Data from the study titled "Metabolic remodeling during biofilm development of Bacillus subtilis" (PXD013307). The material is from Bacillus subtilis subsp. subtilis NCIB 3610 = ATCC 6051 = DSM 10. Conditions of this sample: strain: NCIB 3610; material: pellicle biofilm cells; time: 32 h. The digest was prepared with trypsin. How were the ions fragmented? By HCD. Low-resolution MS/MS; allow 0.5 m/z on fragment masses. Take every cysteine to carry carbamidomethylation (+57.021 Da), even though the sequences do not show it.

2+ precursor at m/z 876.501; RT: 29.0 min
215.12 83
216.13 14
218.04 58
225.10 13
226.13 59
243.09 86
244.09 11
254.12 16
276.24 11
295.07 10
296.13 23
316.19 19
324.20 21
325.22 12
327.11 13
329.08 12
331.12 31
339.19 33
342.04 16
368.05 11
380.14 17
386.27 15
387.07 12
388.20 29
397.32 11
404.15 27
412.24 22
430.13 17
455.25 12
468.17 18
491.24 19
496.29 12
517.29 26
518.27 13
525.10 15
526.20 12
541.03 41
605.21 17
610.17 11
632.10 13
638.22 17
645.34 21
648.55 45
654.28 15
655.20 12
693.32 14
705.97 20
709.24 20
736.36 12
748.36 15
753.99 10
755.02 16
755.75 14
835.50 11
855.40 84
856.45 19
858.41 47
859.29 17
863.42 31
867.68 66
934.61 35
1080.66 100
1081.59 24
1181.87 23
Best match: ELVDNTPKPLKEGIAK
P(correct): 99%
Mods: none; Molecular formula: C78H134N20O25; Theoretical neutral mass: 1750.9829 Da; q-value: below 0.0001; Protein: Large ribosomal subunit protein bL12 (rplL, P02394); Protein's organism: Bacillus subtilis; Precursor neutral mass: 1750.987 Da
Fragment ions:
ion	m/z
y2 +AK	218.04
y3 +I	331.12
y4 +G	388.20
y5 +E	517.29
y6 +K	645.34
y8 +PL	855.40
y10 +PK	1080.66
y10(2+)	541.03
y12(2+) +NT	648.55
y13(2+) +D	705.97
b2 +EL	243.09
b3 +V	342.04
b2-18	225.10
b3-18	324.20
b6-18	654.28
a2	215.12
parent-18(2+)	867.68
y8+i	856.45
y10+i	1081.59